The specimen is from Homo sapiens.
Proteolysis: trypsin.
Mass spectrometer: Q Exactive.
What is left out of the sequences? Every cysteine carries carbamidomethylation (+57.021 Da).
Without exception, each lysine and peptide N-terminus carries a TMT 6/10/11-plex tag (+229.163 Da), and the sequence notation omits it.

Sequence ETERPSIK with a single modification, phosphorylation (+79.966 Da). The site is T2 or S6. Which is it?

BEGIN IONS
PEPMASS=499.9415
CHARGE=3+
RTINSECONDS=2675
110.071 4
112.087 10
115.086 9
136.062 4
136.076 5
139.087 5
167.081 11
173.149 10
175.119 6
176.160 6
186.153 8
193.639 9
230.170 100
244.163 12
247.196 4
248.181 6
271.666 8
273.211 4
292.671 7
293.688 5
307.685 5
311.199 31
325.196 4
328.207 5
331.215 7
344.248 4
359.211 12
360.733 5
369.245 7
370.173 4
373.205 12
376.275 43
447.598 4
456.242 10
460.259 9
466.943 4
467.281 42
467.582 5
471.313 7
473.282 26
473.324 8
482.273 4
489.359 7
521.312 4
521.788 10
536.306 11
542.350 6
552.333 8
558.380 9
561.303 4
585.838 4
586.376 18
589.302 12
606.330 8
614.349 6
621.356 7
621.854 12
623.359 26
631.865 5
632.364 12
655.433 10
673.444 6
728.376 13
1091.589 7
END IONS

The observation of b4^2 at 373.205, b2 at 460.259 and b3 at 589.302 is consistent with S6 and inconsistent with T2. The peptide is ETERPS(+79.97)IK, with the modification on S6.

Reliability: very strong
Ions assigned:
y1 376.275
y2 489.359
b1 359.211
b2 460.259
b3 589.302
b4^2 373.205
y3-H3PO4 558.380
y4-H3PO4 655.433
y7-H3PO4^2 521.312
b4-NH3 728.376
b6-H3PO4^2 456.242
a1 331.215
a3 561.303
precursor-H3PO4^3 467.281
immonium R-NH3 112.087
tag ion 230.170